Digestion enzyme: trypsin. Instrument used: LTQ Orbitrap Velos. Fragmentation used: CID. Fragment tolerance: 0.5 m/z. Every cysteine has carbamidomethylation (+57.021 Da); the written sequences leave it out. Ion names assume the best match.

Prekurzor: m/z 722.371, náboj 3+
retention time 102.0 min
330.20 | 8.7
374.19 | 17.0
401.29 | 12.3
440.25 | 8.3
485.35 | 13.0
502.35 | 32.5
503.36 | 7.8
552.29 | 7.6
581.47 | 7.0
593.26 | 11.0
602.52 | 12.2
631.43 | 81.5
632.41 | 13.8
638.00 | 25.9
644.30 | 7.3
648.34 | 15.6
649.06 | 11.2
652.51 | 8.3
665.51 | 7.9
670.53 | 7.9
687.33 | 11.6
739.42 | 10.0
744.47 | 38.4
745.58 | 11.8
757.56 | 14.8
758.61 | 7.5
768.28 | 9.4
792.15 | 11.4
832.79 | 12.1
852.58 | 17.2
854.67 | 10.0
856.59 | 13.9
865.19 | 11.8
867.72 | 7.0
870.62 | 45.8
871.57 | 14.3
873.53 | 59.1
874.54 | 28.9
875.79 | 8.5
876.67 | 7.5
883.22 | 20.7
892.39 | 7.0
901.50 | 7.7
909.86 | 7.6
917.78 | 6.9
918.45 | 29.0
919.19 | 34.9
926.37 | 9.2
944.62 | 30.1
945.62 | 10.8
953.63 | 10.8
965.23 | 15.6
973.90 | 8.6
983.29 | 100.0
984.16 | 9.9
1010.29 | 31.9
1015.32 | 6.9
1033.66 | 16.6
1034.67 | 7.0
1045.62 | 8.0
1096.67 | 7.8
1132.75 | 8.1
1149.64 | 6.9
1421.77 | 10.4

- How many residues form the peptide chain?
  Length: 20 residues.

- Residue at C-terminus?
  K (lysine).

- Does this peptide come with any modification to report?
  No modifications to list.

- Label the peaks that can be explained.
  374.19 -> y3 | 502.35 -> y4 | 631.43 -> y5 | 744.47 -> y6 | 873.53 -> y7 | 944.62 -> y8 | 1045.62 -> y9 | 1132.75 -> y10 | 648.34 -> y11++ | 854.67 -> y15++ | 883.22 -> y16++ | 918.45 -> y17++ | 983.29 -> y18++ | 330.20 -> b3 | 401.29 -> b4 | 644.30 -> b7 | 757.56 -> b8 | 870.62 -> b9 | 1033.66 -> b10 | 1421.77 -> b14 | 768.28 -> b15++ | 832.79 -> b16++ | 953.63 -> b18++ | 1010.29 -> b19++ | 485.35 -> y4-NH3 | 856.59 -> y7-NH3 | 440.25 -> b5-H2O | 739.42 -> b8-H2O | 852.58 -> b9-H2O | 602.52 -> b12-H2O++ | 638.00 -> b13-H2O++ | 503.36 -> y4 13C | 632.41 -> y5 13C | 745.58 -> y6 13C | 758.61 -> b8 13C | 871.57 -> b9 13C | 874.54 -> y7 13C | 945.62 -> y8 13C | 1034.67 -> b10 13C

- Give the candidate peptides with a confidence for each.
  SLEAGADLIYSTAELEQNLK (confidence 99%)

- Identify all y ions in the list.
  y3, y4, y5, y6, y7, y8, y9, y10, y11, y15, y16, y17 and y18.

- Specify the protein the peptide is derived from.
  Large ribosomal subunit protein uL1 (rplA, Q600J7, Mesomycoplasma hyopneumoniae), residues 88 to 107.

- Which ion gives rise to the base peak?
  The signal at m/z 983.29 corresponds to y18++, namely the last 18 residues (EAGADLIYSTAELEQNLK), charge 2+.

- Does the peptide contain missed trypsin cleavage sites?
  None.